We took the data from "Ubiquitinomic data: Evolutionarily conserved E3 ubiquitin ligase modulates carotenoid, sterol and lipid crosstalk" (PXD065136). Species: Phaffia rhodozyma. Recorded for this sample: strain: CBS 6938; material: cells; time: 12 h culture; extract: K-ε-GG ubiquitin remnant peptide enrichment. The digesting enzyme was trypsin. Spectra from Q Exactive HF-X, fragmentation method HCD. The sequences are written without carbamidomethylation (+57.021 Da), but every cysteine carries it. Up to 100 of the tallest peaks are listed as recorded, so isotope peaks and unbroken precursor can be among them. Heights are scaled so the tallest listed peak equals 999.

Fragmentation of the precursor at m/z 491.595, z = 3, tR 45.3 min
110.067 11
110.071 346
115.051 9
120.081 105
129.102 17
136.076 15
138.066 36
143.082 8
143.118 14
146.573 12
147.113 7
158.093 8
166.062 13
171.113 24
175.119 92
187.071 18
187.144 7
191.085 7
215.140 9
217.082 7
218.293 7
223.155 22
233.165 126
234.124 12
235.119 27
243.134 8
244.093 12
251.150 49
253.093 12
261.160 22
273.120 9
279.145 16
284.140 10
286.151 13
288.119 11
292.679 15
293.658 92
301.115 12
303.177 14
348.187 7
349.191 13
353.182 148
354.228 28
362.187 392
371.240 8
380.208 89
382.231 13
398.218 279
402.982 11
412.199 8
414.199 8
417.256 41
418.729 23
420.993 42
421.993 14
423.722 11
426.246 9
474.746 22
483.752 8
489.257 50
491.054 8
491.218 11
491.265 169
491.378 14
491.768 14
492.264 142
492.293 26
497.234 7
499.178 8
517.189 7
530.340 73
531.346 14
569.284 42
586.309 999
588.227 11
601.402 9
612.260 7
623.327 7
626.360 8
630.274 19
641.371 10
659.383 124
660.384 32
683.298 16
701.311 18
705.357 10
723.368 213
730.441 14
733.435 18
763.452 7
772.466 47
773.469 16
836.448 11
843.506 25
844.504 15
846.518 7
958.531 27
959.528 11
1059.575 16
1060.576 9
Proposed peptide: LGGGETDALEIK[+114.0429]R
Match probability: 0.99
Chemical formula: C61H105N19O23 | Theoretical neutral mass: 1471.7631 Da | Explained intensity: 15% | Backbone bonds with an ion: 10 of 12 | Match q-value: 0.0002 | Protein's organism: Phaffia rhodozyma | Observed mass: 1471.763 Da | Order not shown by the fragments: L1-G2, G4-E5
Assigned peaks: 175.119 [y1]; 417.256 [y2]; 530.340 [y3]; 659.383 [y4]; 772.466 [y5]; 843.506 [y6]; 958.531 [y7]; 1059.575 [y8]; 623.327 [y10++]; 171.113 [b2]; 414.199 [b5]; 630.274 [b7]; 701.311 [b8]; 158.093 [y1-NH3]; 641.371 [y4-H2O]; 497.234 [b6-H2O]; 612.260 [b7-H2O]; 683.298 [b8-H2O]; 143.118 [a2]; 244.093 [GGE internal]; 288.119 [GET internal]; 301.115 [GGGE internal]; 531.346 [y3 isotope]; 660.384 [y4 isotope]; 773.469 [y5 isotope]; 844.504 [y6 isotope]; 959.528 [y7 isotope]; 1060.576 [y8 isotope]
Probably co-isolated: FLHPWQR/2 at m/z 492.26, with 261.160 [b2]; 303.177 [y2]; 398.218 [b3]; 489.257 [y3]; 586.309 [y4]; 723.368 [y5]; 836.448 [y6]